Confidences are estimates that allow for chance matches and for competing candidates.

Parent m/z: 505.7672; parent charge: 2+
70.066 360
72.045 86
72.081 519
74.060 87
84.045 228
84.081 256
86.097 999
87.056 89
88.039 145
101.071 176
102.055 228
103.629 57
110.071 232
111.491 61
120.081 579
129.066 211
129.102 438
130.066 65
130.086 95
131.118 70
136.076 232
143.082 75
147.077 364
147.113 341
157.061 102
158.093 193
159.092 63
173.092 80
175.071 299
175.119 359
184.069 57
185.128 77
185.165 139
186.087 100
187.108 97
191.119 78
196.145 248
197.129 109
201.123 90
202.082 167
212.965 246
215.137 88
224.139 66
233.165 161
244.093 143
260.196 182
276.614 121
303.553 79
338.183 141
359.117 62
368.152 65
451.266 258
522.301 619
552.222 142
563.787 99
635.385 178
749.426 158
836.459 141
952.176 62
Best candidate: SSSNLALYR (prob. 0.99)
Chemical formula: C43H71N13O15; Precursor error: +0.6 ppm; Cleavages seen: 7 of 8; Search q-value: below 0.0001; From protein: Carboxypeptidase D (CPD, E1BLR9); Organism: Bos taurus; Observed mass: 1009.520 Da; Residues the ladder does not order: none
Fragment assignments: 86.10 [L/I immonium] | 522.30 [y4] | 147.08 [a2] | 175.12 [y1] | 175.07 [b2] | 451.27 [y3] | 136.08 [Y immonium] | 158.09 [y1-NH3] | 635.39 [y5] | 749.43 [y6] | 244.09 [b3-H2O] | 338.18 [y2] | 836.46 [y7] | 157.06 [b2-H2O] | 87.06 [N immonium] | 359.12 [b4-NH3]

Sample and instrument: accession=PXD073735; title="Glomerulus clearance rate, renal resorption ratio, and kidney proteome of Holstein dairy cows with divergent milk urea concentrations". The sample derives from Bos taurus. The proteins were cleaved with trypsin. The instrument in this experiment was Q Exactive HF.